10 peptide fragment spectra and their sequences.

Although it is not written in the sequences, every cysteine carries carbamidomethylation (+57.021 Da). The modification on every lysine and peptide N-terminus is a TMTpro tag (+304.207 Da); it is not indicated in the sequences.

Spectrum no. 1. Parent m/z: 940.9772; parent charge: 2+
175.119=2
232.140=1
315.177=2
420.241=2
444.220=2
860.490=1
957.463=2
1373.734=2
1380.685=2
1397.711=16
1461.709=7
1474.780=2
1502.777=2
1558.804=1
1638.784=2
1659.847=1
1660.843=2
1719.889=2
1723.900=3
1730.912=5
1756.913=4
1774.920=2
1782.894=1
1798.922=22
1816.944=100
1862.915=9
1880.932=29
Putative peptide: DNGIRPSSLEEM[Oxidation]GR
Match confidence: 90%
Other contenders: n/a
Backbone bonds with an ion: 6 of 13; From protein: Trifunctional enzyme subunit beta, mitochondrial (HADHB, A0A9F2QAJ6); Precursor neutral mass: 1879.940 Da
Explained peaks: [(175.119, "y(1)"), (232.140, "y(2)"), (315.177, "y(3)-CH4SO"), (420.241, "b(1)"), (444.220, "y(4)-CH4SO"), (860.490, "b(5)"), (957.463, "y(9)-CH4SO"), (1373.734, "b(10)"), (1397.711, "y(13)-CH4SO"), (1461.709, "y(13)"), (1474.780, "a(11)"), (1502.777, "b(11)"), (1880.932, "precursor")]

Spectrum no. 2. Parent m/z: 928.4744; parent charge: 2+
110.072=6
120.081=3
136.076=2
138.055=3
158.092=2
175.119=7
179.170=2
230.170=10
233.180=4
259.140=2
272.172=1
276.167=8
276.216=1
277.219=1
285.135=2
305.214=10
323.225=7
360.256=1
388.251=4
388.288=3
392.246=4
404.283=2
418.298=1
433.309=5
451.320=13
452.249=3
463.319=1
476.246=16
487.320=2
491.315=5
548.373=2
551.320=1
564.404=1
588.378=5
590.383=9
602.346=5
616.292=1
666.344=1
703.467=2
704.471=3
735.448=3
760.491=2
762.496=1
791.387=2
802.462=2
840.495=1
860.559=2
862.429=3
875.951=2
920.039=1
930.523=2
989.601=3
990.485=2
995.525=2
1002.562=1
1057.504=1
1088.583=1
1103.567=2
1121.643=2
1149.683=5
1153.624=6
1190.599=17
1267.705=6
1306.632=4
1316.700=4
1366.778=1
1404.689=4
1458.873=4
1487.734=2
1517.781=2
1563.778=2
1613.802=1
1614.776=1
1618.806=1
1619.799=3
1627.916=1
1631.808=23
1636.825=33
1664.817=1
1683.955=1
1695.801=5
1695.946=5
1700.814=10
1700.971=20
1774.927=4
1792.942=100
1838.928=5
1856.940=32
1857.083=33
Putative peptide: M[Oxidation]VDSLQASLDAETR
Match confidence: 90%
Other contenders: n/a
Backbone bonds with an ion: 10 of 13; From protein: Myosin-6 (LOC103065347, A0A9F5JBQ6); Precursor neutral mass: 1854.934 Da
Explained peaks: [(158.092, "y(1)-NH3"), (175.119, "y(1)"), (259.140, "y(2)-NH3"), (276.167, "y(2)"), (305.214, "intact tag"), (452.249, "b(1)"), (476.246, "y(4)"), (487.320, "b(2)-CH4SO"), (551.320, "b(2)"), (602.346, "b(3)-CH4SO"), (666.344, "b(3)"), (791.387, "y(7)"), (802.462, "b(5)-CH4SO"), (862.429, "y(8)"), (930.523, "b(6)-CH4SO"), (990.485, "y(9)"), (1088.583, "b(8)-CH4SO"), (1103.567, "y(10)"), (1190.599, "y(11)"), (1316.700, "b(10)-CH4SO"), (1404.689, "y(13)")]

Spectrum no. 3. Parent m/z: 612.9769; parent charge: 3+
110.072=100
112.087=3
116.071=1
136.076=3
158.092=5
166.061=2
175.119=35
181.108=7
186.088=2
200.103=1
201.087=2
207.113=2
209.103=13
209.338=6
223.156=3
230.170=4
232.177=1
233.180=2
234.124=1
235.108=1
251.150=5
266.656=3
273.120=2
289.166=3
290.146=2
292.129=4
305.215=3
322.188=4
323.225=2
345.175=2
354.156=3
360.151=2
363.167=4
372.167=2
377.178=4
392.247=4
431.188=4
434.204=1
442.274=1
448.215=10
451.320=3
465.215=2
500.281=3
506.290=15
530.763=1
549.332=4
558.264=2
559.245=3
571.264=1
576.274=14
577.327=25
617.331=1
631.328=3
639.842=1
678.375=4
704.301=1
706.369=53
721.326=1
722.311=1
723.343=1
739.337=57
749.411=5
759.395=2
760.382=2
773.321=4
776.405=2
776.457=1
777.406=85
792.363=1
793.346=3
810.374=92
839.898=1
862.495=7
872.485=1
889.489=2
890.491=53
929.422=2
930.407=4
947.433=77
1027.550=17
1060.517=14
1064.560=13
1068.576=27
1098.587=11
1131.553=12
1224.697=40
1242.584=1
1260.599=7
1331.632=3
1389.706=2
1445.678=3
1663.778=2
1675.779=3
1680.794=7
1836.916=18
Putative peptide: SNAEALHAYQASDR
Match confidence: 99%
Other contenders: n/a
Backbone bonds with an ion: 13 of 13; From protein: Obscurin-like protein 1 (OBSL1, A0A9F2R4A6); Precursor neutral mass: 1835.909 Da
Explained peaks: [(110.072, "H immonium"), (112.087, "R-NH3 immonium"), (136.076, "Y immonium"), (158.092, "y(1)-NH3"), (175.119, "y(1)"), (181.108, "int(HA-CO)"), (186.088, "int(NA)"), (200.103, "int(QA)"), (201.087, "int(AE)"), (207.113, "int(AY-CO)"), (209.103, "int(HA)"), (223.156, "int(LH-CO)"), (235.108, "int(AY)"), (251.150, "int(LH)"), (273.120, "y(2)-NH3"), (290.146, "y(2)"), (292.129, "int(YQ)"), (305.215, "intact tag"), (322.188, "int(ALH)"), (360.151, "y(3)-NH3"), (363.167, "int(AYQ)"), (372.167, "int(HAY)"), (377.178, "y(3)"), (392.247, "b(1)"), (431.188, "y(4)-NH3"), (434.204, "int(AYQA)"), (448.215, "y(4)"), (465.215, "y(8)-H2O++"), (506.290, "b(2)"), (530.763, "y(9)++"), (549.332, "a(3)"), (558.264, "y(5)-H2O"), (559.245, "y(5)-NH3"), (576.274, "y(5)"), (577.327, "b(3)"), (631.328, "b(9)++"), (678.375, "a(4)"), (706.369, "b(4)"), (721.326, "y(6)-H2O"), (722.311, "y(6)-NH3"), (723.343, "y(13)++"), (739.337, "y(6)"), (749.411, "a(5)"), (759.395, "b(5)-H2O"), (760.382, "b(5)-NH3"), (777.406, "b(5)"), (792.363, "y(7)-H2O"), (793.346, "y(7)-NH3"), (810.374, "y(7)"), (862.495, "a(6)"), (872.485, "b(6)-H2O"), (890.491, "b(6)"), (929.422, "y(8)-H2O"), (930.407, "y(8)-NH3"), (947.433, "y(8)"), (1027.550, "b(7)"), (1060.517, "y(9)"), (1098.587, "b(8)"), (1131.553, "y(10)"), (1242.584, "y(11)-H2O"), (1260.599, "y(11)"), (1331.632, "y(12)"), (1389.706, "b(10)"), (1445.678, "y(13)"), (1836.916, "precursor")]

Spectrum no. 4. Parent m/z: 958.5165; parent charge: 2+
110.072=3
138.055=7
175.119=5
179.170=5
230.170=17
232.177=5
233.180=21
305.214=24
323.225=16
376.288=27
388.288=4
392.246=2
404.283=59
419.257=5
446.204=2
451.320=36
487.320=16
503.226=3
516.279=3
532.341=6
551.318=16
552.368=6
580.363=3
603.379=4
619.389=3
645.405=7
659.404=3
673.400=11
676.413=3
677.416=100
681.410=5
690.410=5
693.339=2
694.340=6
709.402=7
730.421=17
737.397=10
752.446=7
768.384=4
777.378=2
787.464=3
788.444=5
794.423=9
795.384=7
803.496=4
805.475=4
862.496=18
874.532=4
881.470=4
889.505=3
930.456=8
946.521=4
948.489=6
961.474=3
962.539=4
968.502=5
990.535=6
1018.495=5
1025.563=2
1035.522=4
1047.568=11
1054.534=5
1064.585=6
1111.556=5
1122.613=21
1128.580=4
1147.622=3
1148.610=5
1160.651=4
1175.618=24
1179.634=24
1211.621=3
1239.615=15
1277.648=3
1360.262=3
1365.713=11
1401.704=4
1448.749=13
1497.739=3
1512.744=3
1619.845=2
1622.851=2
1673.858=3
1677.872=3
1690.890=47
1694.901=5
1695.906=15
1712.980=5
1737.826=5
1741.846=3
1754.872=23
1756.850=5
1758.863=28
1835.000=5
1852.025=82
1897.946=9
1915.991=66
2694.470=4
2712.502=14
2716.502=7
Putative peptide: VM[Oxidation]WGPYGQPEK
Match confidence: 99%
Other contenders: n/a
Backbone bonds with an ion: 10 of 10; From protein: Collagen alpha-1(XII) chain (COL12A1, A0A9F2NBY7); Precursor neutral mass: 1915.018 Da
Explained peaks: [(305.214, "intact tag"), (376.288, "a(1)"), (404.283, "b(1)"), (446.204, "int(PYGQ)"), (451.320, "y(1)"), (487.320, "b(2)-CH4SO"), (551.318, "b(2)"), (580.363, "y(2)"), (659.404, "y(3)-H2O"), (673.400, "b(3)-CH4SO"), (677.416, "y(3)"), (709.402, "a(3)"), (730.421, "b(4)-CH4SO"), (737.397, "b(3)"), (787.464, "y(4)-H2O"), (788.444, "y(4)-NH3"), (794.423, "b(4)"), (805.475, "y(4)"), (862.496, "y(5)"), (990.535, "b(6)-CH4SO"), (1025.563, "y(6)"), (1054.534, "b(6)"), (1111.556, "b(7)"), (1122.613, "y(7)"), (1175.618, "b(8)-CH4SO"), (1179.634, "y(8)"), (1211.621, "a(8)"), (1239.615, "b(8)"), (1365.713, "y(9)"), (1401.704, "b(10)-CH4SO"), (1448.749, "y(10)-CH4SO"), (1512.744, "y(10)")]

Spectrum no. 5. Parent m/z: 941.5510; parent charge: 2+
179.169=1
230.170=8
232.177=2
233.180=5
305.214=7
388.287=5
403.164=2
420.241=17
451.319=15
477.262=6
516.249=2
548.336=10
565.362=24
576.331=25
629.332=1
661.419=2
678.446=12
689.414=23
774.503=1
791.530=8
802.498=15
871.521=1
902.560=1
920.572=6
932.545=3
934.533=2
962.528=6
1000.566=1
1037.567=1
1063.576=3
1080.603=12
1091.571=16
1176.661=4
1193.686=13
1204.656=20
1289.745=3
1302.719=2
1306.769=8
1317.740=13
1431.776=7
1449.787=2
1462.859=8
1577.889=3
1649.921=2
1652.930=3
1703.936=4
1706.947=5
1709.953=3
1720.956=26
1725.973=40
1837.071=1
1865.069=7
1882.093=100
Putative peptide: DGVILCELINK
Match confidence: 99%
Other contenders: n/a
Backbone bonds with an ion: 10 of 10; Precursor neutral mass: 1881.087 Da
Explained peaks: [(305.214, "intact tag"), (403.164, "int(LCE)"), (420.241, "b(1)"), (451.319, "y(1)"), (477.262, "b(2)"), (516.249, "int(ILCE)"), (548.336, "a(3)"), (565.362, "y(2)"), (576.331, "b(3)"), (661.419, "y(3)-NH3"), (678.446, "y(3)"), (689.414, "b(4)"), (774.503, "y(4)-NH3"), (791.530, "y(4)"), (802.498, "b(5)"), (902.560, "y(5)-H2O"), (920.572, "y(5)"), (932.545, "precursor-H2O++"), (934.533, "a(6)"), (962.528, "b(6)"), (1063.576, "y(6)-NH3"), (1080.603, "y(6)"), (1091.571, "b(7)"), (1176.661, "y(7)-NH3"), (1193.686, "y(7)"), (1204.656, "b(8)"), (1289.745, "y(8)-NH3"), (1306.769, "y(8)"), (1317.740, "b(9)"), (1431.776, "b(10)"), (1462.859, "y(10)"), (1882.093, "precursor")]

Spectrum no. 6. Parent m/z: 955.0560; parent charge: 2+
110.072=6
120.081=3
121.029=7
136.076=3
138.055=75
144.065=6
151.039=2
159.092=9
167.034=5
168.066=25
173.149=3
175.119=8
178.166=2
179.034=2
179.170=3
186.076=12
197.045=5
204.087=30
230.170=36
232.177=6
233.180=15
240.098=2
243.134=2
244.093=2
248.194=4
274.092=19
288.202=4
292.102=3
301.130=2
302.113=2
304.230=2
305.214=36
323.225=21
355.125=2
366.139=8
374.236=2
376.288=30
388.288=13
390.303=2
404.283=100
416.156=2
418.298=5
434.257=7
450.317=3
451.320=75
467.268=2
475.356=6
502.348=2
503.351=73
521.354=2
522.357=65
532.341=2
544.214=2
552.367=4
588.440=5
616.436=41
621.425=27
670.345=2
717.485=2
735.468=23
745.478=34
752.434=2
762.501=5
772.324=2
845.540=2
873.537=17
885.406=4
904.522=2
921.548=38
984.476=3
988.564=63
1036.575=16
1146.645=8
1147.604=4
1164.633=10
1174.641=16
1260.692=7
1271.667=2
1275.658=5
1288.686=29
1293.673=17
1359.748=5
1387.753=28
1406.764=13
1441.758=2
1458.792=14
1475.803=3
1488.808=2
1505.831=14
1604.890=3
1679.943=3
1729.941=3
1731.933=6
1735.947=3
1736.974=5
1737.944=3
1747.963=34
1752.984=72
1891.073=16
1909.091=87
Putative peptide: VVIEQDWNVAK
Match confidence: 99%
Other contenders: n/a
Backbone bonds with an ion: 10 of 10; From protein: Obscurin-like (LOC103049927, A0A9F5IZZ2); Precursor neutral mass: 1908.097 Da
Explained peaks: [(159.092, "W immonium"), (243.134, "int(IE)"), (244.093, "int(QD)"), (301.130, "int(WN)"), (302.113, "int(DW)"), (305.214, "intact tag"), (376.288, "a(1)"), (404.283, "b(1)"), (416.156, "int(DWN)"), (451.320, "y(1)"), (475.356, "a(2)"), (503.351, "b(2)"), (522.357, "y(2)"), (544.214, "int(QDWN)"), (588.440, "a(3)"), (616.436, "b(3)"), (621.425, "y(3)"), (717.485, "a(4)"), (735.468, "y(4)"), (745.478, "b(4)"), (845.540, "a(5)"), (873.537, "b(5)"), (904.522, "y(5)-NH3"), (921.548, "y(5)"), (988.564, "b(6)"), (1036.575, "y(6)"), (1146.645, "a(7)"), (1147.604, "y(7)-NH3"), (1164.633, "y(7)"), (1174.641, "b(7)"), (1260.692, "a(8)"), (1271.667, "b(8)-NH3"), (1275.658, "y(8)-H2O"), (1288.686, "b(8)"), (1293.673, "y(8)"), (1387.753, "b(9)"), (1406.764, "y(9)"), (1441.758, "b(10)-NH3"), (1458.792, "b(10)"), (1488.808, "y(10)-NH3"), (1505.831, "y(10)"), (1909.091, "precursor")]

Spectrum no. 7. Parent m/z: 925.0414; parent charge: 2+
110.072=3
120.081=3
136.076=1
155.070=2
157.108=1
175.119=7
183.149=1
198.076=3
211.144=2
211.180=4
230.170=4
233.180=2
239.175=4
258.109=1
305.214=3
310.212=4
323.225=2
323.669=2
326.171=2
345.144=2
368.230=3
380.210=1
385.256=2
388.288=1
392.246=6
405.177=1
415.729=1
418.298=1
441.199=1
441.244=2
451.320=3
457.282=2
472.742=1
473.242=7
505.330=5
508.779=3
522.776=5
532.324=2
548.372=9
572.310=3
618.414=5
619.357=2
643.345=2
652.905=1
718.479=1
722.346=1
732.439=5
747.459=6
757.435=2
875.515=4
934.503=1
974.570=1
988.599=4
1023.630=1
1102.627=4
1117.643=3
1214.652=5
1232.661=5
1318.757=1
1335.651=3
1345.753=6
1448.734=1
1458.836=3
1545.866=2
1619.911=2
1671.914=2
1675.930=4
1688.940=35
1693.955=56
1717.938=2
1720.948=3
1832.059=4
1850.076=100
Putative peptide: SIIEQLELSFPLR
Match confidence: 99%
Other contenders: n/a
Backbone bonds with an ion: 11 of 12; From protein: 1-phosphatidylinositol 4,5-bisphosphate phosphodiesterase gamma (LOC103062888, A0A9F2R796); Precursor neutral mass: 1848.068 Da
Explained peaks: [(120.081, "F immonium"), (157.108, "y(1)-H2O"), (175.119, "y(1)"), (305.214, "intact tag"), (368.230, "y(3)-NH3"), (385.256, "y(3)"), (392.246, "b(1)"), (505.330, "b(2)"), (532.324, "y(4)"), (618.414, "b(3)"), (619.357, "y(5)"), (732.439, "y(6)"), (747.459, "b(4)"), (875.515, "b(5)"), (974.570, "y(8)"), (988.599, "b(6)"), (1102.627, "y(9)"), (1117.643, "b(7)"), (1214.652, "y(10)-NH3")]

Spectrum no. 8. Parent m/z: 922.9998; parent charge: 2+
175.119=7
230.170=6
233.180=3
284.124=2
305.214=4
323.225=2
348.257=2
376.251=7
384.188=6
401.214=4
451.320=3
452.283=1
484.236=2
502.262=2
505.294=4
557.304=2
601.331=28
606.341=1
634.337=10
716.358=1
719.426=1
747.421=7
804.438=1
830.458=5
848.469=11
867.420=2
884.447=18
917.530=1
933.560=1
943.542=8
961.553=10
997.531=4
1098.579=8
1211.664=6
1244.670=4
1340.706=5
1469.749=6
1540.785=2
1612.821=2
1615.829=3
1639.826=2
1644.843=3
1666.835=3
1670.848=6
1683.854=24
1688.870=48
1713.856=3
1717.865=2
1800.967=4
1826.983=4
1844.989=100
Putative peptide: AEEITIPADVTPER
Match confidence: 99%
Other contenders: n/a
Backbone bonds with an ion: 11 of 13; From protein: Mitochondrial Rho GTPase (RHOT1, A0A9F5MUE5); Precursor neutral mass: 1843.985 Da
Explained peaks: [(175.119, "y(1)"), (284.124, "int(PAD)"), (305.214, "intact tag"), (348.257, "a(1)"), (376.251, "b(1)"), (384.188, "y(3)-NH3"), (401.214, "y(3)"), (502.262, "y(4)"), (505.294, "b(2)"), (601.331, "y(5)"), (606.341, "y(11)++"), (634.337, "b(3)"), (716.358, "y(6)"), (719.426, "a(4)"), (747.421, "b(4)"), (830.458, "b(5)-H2O"), (848.469, "b(5)"), (867.420, "y(8)-NH3"), (884.447, "y(8)"), (933.560, "a(6)"), (943.542, "b(6)-H2O"), (961.553, "b(6)"), (997.531, "y(9)"), (1098.579, "y(10)"), (1211.664, "y(11)"), (1244.670, "b(9)"), (1340.706, "y(12)"), (1469.749, "y(13)"), (1844.989, "precursor")]

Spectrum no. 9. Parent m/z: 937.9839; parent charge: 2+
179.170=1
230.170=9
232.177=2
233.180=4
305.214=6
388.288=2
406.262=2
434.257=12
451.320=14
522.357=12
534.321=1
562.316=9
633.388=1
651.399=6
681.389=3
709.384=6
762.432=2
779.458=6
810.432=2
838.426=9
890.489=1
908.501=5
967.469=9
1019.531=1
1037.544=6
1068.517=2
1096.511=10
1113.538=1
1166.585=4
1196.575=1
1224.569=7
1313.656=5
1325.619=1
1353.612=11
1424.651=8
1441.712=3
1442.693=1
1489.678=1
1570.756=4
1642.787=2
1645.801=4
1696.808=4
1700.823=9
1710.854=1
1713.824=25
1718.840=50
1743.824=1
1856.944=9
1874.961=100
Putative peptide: EQFEEEQEAK
Match confidence: 99%
Other contenders: n/a
Backbone bonds with an ion: 9 of 9; Precursor neutral mass: 1873.953 Da
Explained peaks: [(305.214, "intact tag"), (406.262, "a(1)"), (434.257, "b(1)"), (451.320, "y(1)"), (522.357, "y(2)"), (534.321, "a(2)"), (562.316, "b(2)"), (633.388, "y(3)-H2O"), (651.399, "y(3)"), (681.389, "a(3)"), (709.384, "b(3)"), (762.432, "y(4)-NH3"), (779.458, "y(4)"), (810.432, "a(4)"), (838.426, "b(4)"), (890.489, "y(5)-H2O"), (908.501, "y(5)"), (967.469, "b(5)"), (1019.531, "y(6)-H2O"), (1037.544, "y(6)"), (1068.517, "a(6)"), (1096.511, "b(6)"), (1166.585, "y(7)"), (1196.575, "a(7)"), (1224.569, "b(7)"), (1313.656, "y(8)"), (1325.619, "a(8)"), (1353.612, "b(8)"), (1424.651, "b(9)"), (1441.712, "y(9)"), (1874.961, "precursor")]

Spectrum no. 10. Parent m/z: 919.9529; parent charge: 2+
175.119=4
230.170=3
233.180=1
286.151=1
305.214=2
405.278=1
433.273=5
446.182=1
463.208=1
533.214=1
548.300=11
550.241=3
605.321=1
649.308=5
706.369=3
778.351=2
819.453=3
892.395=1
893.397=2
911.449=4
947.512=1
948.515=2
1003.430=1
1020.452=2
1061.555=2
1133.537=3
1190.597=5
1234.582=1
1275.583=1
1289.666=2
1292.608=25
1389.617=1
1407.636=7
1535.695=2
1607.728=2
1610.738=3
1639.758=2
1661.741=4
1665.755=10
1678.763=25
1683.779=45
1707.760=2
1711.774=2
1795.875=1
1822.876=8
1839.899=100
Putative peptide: QDGTLQNEVSCQR
Match confidence: 99%
Other contenders: n/a
Backbone bonds with an ion: 11 of 12; From protein: Delta-aminolevulinic acid dehydratase (LOC103050104, A0A9F2RDY9); Precursor neutral mass: 1837.891 Da
Explained peaks: [(175.119, "y(1)"), (286.151, "y(2)-NH3"), (305.214, "intact tag"), (405.278, "a(1)"), (433.273, "b(1)"), (446.182, "y(3)-NH3"), (463.208, "y(3)"), (533.214, "y(4)-NH3"), (548.300, "b(2)"), (550.241, "y(4)"), (605.321, "b(3)"), (649.308, "y(5)"), (706.369, "b(4)"), (778.351, "y(6)"), (819.453, "b(5)"), (892.395, "y(7)"), (947.512, "b(6)"), (948.515, "b(6) isotope"), (1003.430, "y(8)-NH3"), (1020.452, "y(8)"), (1061.555, "b(7)"), (1133.537, "y(9)"), (1190.597, "b(8)"), (1234.582, "y(10)"), (1289.666, "b(9)"), (1389.617, "y(12)-NH3")]

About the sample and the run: The sample material stems from Python bivittatus. The study asks how post-prandial cardiac hypertrophy in Burmese pythons regresses during fasting after a meal. Python ventricular tissue from several feeding timepoints (2 pythons per timepoint, 2 preparations per ventricle) was profiled by TMT-based proteomics alongside transcriptomics, and FoxO1 function was tested in cultured cardiomyocytes treated with post-fed python plasma. Protein digestion was performed with trypsin. Instrument of acquisition: Q Exactive HF-X. Fragment m/z values are singly charged equivalents where a charge could be assigned, and as recorded otherwise.